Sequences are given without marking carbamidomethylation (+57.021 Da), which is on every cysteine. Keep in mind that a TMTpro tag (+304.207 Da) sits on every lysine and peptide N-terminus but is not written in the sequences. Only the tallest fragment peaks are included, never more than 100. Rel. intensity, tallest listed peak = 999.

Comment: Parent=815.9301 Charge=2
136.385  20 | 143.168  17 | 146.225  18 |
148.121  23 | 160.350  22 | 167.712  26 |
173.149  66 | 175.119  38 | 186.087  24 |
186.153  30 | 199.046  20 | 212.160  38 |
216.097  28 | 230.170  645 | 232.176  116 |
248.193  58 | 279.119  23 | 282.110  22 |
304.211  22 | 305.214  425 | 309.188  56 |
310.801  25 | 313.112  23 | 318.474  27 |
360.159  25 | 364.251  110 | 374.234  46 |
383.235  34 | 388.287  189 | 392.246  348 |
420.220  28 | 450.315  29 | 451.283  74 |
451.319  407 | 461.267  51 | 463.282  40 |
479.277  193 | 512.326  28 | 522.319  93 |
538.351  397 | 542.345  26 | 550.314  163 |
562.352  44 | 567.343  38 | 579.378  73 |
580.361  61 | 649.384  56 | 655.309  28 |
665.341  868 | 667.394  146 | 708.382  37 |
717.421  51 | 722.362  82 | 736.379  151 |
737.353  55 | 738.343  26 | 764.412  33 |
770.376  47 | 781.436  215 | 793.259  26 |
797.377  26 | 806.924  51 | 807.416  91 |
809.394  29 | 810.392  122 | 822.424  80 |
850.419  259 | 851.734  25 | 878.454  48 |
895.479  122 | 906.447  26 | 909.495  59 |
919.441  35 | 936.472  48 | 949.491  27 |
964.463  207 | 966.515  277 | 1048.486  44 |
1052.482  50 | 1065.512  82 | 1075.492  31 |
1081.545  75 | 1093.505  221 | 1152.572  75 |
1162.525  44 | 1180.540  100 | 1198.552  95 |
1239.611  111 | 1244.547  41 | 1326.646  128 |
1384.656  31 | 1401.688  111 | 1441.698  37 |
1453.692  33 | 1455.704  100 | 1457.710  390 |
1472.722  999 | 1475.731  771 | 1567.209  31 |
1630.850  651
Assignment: SSADANNESK
Confidence: 99%
Modifications: only the fixed ones; Theoretical neutral mass: 1629.8455 Da; Mass error: +0.1 ppm; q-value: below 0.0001; Protein: Carboxypeptidase D (Cpd, O89001); Neutral mass: 1629.846 Da; Order not shown by the fragments: none
Identified fragments: 186.087 [internal AN], 305.214 [tag ion], 364.251 [a1], 392.246 [b1], 451.283 [a2], 451.319 [y1], 461.267 [b2-H2O], 479.277 [b2], 522.319 [a3], 538.351 [y2], 550.314 [b3], 649.384 [y3-H2O], 665.341 [b4], 667.394 [y3], 708.382 [a5], 736.379 [b5], 764.412 [y4-NH3], 781.436 [y4], 806.924 [p-H2O(2+)], 807.416 [p-NH3(2+)], 822.424 [a6], 850.419 [b6], 878.454 [y5-NH3], 895.479 [y5], 936.472 [a7], 949.491 [y6-NH3], 964.463 [b7], 966.515 [y6], 1065.512 [a8], 1075.492 [b8-H2O], 1081.545 [y7], 1093.505 [b8], 1152.572 [y8], 1162.525 [b9-H2O], 1180.540 [b9], 1239.611 [y9], 1630.850 [p]

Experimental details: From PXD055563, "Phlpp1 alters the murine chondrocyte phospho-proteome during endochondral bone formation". Sample organism: Mus musculus. Experimental condition: material: chondrocytes; extract: total protein (unenriched); fraction: 06. Enzymatic digestion was performed using trypsin. The experiment used Orbitrap Fusion Lumos as its mass spectrometer.